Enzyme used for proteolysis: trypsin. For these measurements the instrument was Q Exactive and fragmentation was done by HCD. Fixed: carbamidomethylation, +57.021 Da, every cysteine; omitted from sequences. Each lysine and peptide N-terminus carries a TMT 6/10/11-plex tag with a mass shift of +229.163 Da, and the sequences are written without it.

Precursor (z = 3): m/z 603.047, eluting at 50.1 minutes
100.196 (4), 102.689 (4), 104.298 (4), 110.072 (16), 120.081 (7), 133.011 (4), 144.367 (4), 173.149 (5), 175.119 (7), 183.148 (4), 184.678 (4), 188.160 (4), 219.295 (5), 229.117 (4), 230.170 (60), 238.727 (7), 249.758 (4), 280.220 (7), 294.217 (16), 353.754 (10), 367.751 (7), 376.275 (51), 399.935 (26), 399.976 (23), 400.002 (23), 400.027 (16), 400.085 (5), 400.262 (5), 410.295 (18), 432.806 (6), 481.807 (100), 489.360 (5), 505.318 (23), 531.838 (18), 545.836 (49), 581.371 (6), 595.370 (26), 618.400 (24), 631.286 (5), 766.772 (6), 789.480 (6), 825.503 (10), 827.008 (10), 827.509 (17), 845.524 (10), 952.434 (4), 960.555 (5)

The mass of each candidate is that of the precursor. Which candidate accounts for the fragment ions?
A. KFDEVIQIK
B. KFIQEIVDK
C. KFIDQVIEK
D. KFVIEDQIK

Chosen: C (KFIDQVIEK).

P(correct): 0.99
Fragment matches: 376.275 [y1+ +K]; 505.318 [y2+ +E]; 618.400 [y3+ +I]; 845.524 [y5+ +QV]; 960.555 [y6+ +D]; 294.217 [b1++ +K]; 367.751 [b2++ +F]; 481.807 [b4++ +ID]; 545.836 [b5++ +Q]; 595.370 [b6++ +V]; 229.117 [int. ID]; 120.081 [immonium F]; 230.170 [cleaved tag]